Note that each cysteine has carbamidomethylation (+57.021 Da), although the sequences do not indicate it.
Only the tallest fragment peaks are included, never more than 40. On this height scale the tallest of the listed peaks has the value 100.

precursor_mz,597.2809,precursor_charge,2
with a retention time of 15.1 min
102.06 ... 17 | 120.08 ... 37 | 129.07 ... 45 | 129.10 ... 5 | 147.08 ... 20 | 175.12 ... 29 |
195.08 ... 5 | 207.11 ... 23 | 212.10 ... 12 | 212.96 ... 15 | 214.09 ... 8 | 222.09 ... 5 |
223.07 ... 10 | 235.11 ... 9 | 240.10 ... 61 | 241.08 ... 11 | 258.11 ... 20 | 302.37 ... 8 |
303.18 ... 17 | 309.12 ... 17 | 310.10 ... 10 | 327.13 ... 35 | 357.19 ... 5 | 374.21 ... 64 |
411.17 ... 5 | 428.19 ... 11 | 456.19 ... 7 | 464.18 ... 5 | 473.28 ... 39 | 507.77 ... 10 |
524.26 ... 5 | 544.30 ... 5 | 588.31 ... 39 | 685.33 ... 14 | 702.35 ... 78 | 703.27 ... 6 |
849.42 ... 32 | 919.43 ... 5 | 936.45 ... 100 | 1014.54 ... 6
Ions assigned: 175.12: y1 | 303.18: y2 | 374.21: y3 | 473.28: y4 | 588.31: y5 | 702.35: y6 | 849.42: y7 | 936.45: y8 | 258.11: b2 | 357.19: y3-NH3 | 685.33: y6-NH3 | 919.43: y8-NH3 | 240.10: b2-H2O | 241.08: b2-NH3 | 327.13: b3-H2O | 703.27: b6-H2O | 102.06: a1 | 207.11: int(SF-CO) | 235.11: int(SF) | 464.18: int(SFND) | 120.08: F immonium
Interpretation: EQSFNDVAQR [0.99]
Error: -0.0 ppm
Explained intensity: 75%
Bonds covered: 8 of 9
Measured neutral mass: 1192.547 Da

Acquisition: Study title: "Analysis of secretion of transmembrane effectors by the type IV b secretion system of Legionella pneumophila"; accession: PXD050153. The biological source of the sample is Legionella pneumophila. The protease used was trypsin. How were the spectra acquired? On Q Exactive, using HCD.